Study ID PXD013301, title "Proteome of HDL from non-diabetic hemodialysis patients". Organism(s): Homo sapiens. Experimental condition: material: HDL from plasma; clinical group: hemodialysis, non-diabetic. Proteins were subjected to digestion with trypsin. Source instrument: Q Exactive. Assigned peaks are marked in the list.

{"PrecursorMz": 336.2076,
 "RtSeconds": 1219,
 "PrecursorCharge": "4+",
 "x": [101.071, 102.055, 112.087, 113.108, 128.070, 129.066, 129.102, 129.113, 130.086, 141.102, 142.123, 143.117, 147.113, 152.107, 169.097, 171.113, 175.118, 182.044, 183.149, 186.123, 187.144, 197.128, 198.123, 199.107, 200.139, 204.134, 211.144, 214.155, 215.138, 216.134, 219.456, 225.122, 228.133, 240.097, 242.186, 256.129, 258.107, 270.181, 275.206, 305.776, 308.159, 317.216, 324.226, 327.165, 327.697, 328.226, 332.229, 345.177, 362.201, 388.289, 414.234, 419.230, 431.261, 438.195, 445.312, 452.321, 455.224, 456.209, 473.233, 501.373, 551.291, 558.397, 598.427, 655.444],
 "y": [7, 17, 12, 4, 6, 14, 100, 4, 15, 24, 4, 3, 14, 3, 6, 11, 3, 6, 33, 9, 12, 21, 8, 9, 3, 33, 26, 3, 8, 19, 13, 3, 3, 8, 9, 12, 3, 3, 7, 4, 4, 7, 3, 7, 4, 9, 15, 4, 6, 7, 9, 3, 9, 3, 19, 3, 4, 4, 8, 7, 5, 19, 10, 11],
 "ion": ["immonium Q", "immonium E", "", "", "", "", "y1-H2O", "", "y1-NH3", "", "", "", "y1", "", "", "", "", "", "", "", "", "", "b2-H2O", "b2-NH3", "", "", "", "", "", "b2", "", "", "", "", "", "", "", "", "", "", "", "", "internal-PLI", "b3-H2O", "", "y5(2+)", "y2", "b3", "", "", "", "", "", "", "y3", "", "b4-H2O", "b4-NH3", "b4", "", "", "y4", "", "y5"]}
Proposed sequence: SKEQLTPLIK(+57.02)K
Match probability: 70%
Observed mass: 1340.801 Da